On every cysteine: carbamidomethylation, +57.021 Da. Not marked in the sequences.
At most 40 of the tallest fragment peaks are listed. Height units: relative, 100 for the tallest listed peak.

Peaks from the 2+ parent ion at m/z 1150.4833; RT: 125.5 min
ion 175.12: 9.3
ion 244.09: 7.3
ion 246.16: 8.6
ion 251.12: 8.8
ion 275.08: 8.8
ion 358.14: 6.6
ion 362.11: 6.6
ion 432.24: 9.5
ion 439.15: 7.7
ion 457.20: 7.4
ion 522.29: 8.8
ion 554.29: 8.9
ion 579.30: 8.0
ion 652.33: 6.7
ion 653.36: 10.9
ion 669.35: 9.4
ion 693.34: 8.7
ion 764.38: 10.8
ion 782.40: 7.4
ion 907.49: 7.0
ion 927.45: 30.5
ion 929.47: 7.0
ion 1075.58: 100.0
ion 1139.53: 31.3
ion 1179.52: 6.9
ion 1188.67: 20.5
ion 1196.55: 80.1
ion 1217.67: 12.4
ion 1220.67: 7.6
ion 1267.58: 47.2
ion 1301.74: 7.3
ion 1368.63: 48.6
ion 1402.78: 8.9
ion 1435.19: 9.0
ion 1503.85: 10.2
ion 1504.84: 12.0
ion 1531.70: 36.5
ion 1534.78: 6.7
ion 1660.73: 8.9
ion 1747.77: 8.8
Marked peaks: 175.12 y1, 246.16 y2, 432.24 y3, 579.30 y4, 693.34 y5, 764.38 y6, 927.45 y7, 1139.53 y9, 1196.55 y10, 1267.58 y11, 1368.63 y12, 1531.70 y13, 1660.73 y14, 1747.77 y15, 439.15 b3, 1179.52 y10-NH3, 251.12 a2, 275.08 CN internal, 362.11 CNS internal
Best match: MFCNSEYTAGPDYANFWAR [very high]
Mods: only the fixed ones | Calculated monoisotopic mass: 2298.9463 Da | Precursor error: +2.5 ppm | Explained intensity: 58% | Cleavages seen: 15 of 18 | Protein match: Methyl-accepting chemotaxis protein (mcpA, Q6MJE7) | Position in protein: 335-353 | Species: Bdellovibrio bacteriovorus | Order not fixed by the main ion series: M1-C3, P11-D12
Probable co-eluting peptide: LVNENVQTTLIPAGGSAIVEFK, charge 2, m/z 1150.63; its peaks: 522.29 y4, 669.35 b6, 907.49 y9, 1075.58 y11, 1188.67 y12, 1301.74 y13, 1402.78 y14

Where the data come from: The sample: organism: Bdellovibrio bacteriovorus; material: cells; extract: whole cell extract; method: Q Exactive, HCD, 120 min gradient. Digestion of the proteins employed trypsin. Acquired with HCD fragmentation.